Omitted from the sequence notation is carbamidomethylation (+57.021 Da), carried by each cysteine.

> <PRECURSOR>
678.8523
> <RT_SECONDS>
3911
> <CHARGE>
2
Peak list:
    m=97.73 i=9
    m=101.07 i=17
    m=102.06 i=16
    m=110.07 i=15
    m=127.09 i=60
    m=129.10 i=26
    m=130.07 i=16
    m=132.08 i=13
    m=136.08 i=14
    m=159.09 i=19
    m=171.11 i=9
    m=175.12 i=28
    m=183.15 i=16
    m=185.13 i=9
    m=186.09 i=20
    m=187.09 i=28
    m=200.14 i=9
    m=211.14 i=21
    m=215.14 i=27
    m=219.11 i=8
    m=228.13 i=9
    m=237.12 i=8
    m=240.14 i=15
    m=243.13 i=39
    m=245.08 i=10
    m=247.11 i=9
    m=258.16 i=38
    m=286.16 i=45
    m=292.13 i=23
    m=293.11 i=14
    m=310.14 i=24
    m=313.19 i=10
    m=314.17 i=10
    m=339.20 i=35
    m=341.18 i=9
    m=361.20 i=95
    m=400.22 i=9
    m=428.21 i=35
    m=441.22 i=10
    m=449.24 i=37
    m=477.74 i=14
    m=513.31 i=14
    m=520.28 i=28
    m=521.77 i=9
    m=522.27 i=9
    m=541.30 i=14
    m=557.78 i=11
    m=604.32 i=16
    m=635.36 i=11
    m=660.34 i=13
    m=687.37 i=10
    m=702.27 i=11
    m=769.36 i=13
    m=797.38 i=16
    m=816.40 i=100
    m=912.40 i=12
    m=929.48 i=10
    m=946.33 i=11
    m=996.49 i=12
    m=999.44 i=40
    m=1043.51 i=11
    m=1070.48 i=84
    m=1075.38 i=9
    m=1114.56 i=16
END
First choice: LEANIPDKDWR
Confidence: 99%
Other possibilities: n/a
Mods: none | Calculated monoisotopic mass: 1355.6834 Da | Error: +4.9 ppm | Bonds covered: 7 of 10 | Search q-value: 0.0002 | Precursor neutral mass: 1355.690 Da | Order not fixed by the main ion series: L1-E2, P6-D7, K8-D9
Ions assigned:
* 816.40 = y6
* 361.20 = y2
* 243.13 = b2
* 428.21 = b4
* 175.12 = y1
* 215.14 = a2
* 159.09 = imm(W)
* 102.06 = imm(E)
* 1114.56 = y9
* 604.32 = y4
* 541.30 = b5
* 996.49 = b9
* 1043.51 = y8
* 557.78 = y9^2
* 929.48 = y7
* 314.17 = b3
* 522.27 = y8^2
* 400.22 = a4
* 341.18 = int PDK

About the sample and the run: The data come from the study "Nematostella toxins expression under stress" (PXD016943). Sampled organism(s): Nematostella vectensis. The study asks how abiotic stress affects venom (toxin) production in the sea anemone Nematostella vectensis from populations along a latitudinal cline. For proteomics, female polyps from a Massachusetts and a North Carolina population were exposed to a combined stress (heat, salinity, UV) or kept at control conditions, and their proteomes were compared by label-free quantification, with control and stress samples run in pairs and technical triplicates. Peptides were produced with trypsin as the protease. Instrument = Q Exactive; fragmentation = HCD.